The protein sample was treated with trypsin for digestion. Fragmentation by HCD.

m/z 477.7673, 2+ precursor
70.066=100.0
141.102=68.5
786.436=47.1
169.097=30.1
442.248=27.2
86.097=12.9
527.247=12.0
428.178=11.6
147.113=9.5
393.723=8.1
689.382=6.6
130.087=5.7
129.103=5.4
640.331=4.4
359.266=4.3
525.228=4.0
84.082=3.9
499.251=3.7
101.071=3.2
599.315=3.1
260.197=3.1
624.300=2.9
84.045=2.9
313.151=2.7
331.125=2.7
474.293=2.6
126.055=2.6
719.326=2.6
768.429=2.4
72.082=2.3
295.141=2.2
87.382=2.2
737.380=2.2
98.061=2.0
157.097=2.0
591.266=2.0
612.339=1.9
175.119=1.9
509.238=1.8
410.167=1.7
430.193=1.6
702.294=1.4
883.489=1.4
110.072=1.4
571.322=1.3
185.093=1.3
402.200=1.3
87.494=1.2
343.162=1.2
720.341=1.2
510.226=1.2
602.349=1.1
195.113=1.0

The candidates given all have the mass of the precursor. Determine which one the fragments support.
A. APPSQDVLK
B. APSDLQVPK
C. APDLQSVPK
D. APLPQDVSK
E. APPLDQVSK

A - APPSQDVLK. Matches (b and y ions) = 11 for A, 6 for B, 6 for C, 6 for D and 7 for E.

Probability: 0.99
Ion assignments:
147.113: y1
260.197: y2
359.266: y3
474.293: y4
602.349: y5
689.382: y6
786.436: y7
393.723: y7^2
883.489: y8
442.248: y8^2
169.097: b2
129.103: y1-H2O
130.087: y1-NH3
768.429: y7-H2O
141.102: a2
157.097: internal PS-CO
185.093: internal PS
195.113: internal PP
295.141: internal PSQ-H2O
313.151: internal PSQ
331.125: internal SQD
343.162: internal QDV
428.178: internal PSQD
430.193: internal SQDV
525.228: internal PPSQD
527.247: internal PSQDV
624.300: internal PPSQDV
640.331: internal PSQDVL
70.066: imm. P
72.082: imm. V
84.045: imm. Q-NH3
84.082: imm. K-NH3
86.097: imm. L/I
101.071: imm. Q